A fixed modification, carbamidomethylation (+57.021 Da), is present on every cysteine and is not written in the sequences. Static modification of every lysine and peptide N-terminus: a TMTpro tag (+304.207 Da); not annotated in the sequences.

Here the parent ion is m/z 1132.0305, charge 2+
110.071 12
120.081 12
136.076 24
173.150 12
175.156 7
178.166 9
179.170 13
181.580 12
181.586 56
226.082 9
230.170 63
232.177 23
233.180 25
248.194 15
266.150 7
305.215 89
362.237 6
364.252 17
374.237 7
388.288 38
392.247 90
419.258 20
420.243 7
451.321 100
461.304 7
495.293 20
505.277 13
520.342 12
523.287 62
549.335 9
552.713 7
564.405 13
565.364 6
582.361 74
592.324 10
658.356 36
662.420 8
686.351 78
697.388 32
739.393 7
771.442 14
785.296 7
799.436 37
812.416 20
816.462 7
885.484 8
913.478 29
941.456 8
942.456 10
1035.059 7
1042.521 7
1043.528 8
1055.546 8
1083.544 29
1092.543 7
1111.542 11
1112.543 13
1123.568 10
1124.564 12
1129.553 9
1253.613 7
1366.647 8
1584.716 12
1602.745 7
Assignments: 451.321: y1 +K, 582.361: y2 +M, 697.388: y3 +D, 812.416: y4 +D, 941.456: y5 +E, 392.247: b1 +S, 523.287: b2 +M, 686.351: b3 +Y, 799.436: b4 +L, 913.478: b5 +N, 1042.521: b6 +E, 1123.568: y7-H3PO4, 1366.647: y9-H3PO4, 505.277: b2-H2O, 1111.542: b7-H3PO4, 364.252: a1, 495.293: a2, 658.356: a3, 771.442: a4, 885.484: a5, 136.076: Imm-Y, 305.215: cleaved tag, 942.456: y5 isotope, 1043.528: b6 isotope, 1112.543: b7-H3PO4 isotope, 1124.564: y7-H3PO4 isotope
Candidates:
1. SMYLNES[Phospho]LEDDMK (99%)
Molecular formula: C81[13C]14H154N17[15N]4O35PS2 | Source protein: Secreted ookinete protein, putative (PF3D7_0108700, Q8I255) | Measured neutral mass: 2262.046 Da

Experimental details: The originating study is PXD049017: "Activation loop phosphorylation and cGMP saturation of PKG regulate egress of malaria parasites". The sample material stems from Plasmodium falciparum 3D7. The sample: strain: 3D7; material: schizonts; treatment: compound 2 for 2 h then washout for 15 min; extract: phosphopeptides (SMOAC TiO2 and Fe-NTA), high pH reversed-phase fraction; tmt mix: PKG-GFP control, pkg T695A and pkg T695E lines (rapamycin treated), 3 biological x 2 technical replicates; fraction: 4. Digestion: trypsin. Which instrument and fragmentation? Orbitrap Eclipse and HCD.